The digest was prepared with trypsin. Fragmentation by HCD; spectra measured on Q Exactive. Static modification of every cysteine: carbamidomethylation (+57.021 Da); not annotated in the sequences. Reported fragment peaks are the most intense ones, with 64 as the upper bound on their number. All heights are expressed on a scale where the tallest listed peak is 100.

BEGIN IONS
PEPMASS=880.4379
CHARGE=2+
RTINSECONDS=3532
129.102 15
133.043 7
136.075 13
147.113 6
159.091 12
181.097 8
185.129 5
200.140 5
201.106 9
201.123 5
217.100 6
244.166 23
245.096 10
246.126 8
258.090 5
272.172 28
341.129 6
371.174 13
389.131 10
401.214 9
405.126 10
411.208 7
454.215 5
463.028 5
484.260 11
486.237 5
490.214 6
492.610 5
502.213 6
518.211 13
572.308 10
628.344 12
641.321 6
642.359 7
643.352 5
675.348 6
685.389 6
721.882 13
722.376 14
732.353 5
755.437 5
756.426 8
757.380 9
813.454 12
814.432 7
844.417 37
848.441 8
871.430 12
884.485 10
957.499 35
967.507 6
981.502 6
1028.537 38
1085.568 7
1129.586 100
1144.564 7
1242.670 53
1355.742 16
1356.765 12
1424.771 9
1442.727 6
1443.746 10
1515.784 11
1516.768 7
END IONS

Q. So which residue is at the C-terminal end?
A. R, that is, arginine.

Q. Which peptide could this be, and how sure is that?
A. M(+15.99)PCLITALSELNEPR (prob. 99%)

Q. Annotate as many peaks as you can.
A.
mz,ion
133.043,immonium C(cam)
181.097,b(2)-CH4SO
185.129,internal AL
201.123,internal LS
217.100,a(2)
245.096,b(2)
258.090,internal PC
272.172,y(2)
341.129,b(3)-CH4SO
371.174,internal PCL
401.214,y(3)
405.126,b(3)
454.215,b(4)-CH4SO
484.260,internal PCLI
490.214,a(4)
518.211,b(4)
628.344,y(5)
757.380,y(6)
844.417,y(7)
848.441,parent-CH4SO++
871.430,parent-H2O++
957.499,y(8)
1028.537,y(9)
1129.586,y(10)
1242.670,y(11)
1355.742,y(12)
1515.784,y(13)